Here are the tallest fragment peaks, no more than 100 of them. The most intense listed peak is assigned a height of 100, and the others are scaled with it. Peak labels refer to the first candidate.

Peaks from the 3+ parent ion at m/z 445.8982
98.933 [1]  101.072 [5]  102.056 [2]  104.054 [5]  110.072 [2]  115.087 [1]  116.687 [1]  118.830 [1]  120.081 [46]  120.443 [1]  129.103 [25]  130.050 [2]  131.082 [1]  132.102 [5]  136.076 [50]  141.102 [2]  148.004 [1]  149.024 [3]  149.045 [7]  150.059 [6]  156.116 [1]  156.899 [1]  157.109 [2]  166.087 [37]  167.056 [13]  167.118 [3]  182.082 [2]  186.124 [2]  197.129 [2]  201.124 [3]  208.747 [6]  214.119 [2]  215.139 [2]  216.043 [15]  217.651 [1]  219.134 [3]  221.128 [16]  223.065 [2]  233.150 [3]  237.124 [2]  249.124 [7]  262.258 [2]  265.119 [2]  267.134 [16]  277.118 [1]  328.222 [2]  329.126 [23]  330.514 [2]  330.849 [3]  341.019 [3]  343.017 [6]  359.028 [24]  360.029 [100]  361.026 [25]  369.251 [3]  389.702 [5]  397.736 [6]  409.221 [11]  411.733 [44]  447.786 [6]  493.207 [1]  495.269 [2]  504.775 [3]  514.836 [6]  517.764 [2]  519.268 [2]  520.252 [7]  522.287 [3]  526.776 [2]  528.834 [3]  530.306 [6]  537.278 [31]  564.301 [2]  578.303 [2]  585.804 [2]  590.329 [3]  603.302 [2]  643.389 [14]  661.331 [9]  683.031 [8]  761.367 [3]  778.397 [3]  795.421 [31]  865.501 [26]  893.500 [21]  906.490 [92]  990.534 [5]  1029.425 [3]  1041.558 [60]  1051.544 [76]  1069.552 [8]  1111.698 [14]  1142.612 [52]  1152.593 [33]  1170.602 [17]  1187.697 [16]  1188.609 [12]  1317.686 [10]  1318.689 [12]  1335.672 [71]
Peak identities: 166.087 -> y1 | 267.134 -> y2 | 157.109 -> b2(2+) | 778.397 -> b7 | 389.702 -> b7(2+) | 906.490 -> b8 | 1069.552 -> b9 | 1170.602 -> b10 | 585.804 -> b10(2+) | 249.124 -> y2-H2O | 603.302 -> b5-NH3 | 761.367 -> b7-NH3 | 1051.544 -> b9-H2O | 1152.593 -> b10-H2O | 1041.558 -> a9 | 1142.612 -> a10 | 120.081 -> F immonium | 136.076 -> Y immonium
Rank 1: RRSGYSAKYTF [99%]
Calculated mass: 1334.6731 Da
Error: -0.3 ppm
Intensity explained: 41%
Backbone bonds with an ion: 5 of 10
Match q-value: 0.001
Organism: Homo sapiens
Residues whose order the peaks leave open: S3-A7

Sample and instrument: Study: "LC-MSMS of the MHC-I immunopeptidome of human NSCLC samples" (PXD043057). The sample was obtained from Homo sapiens. Sample conditions: material: lung tumor tissue; clinical group: non-small cell lung carcinoma; extract: MHC class I immunoprecipitation (W6/32), eluted peptides. No enzymatic digestion preceded the measurement of these peptides. Instrument for these spectra: orbitrap.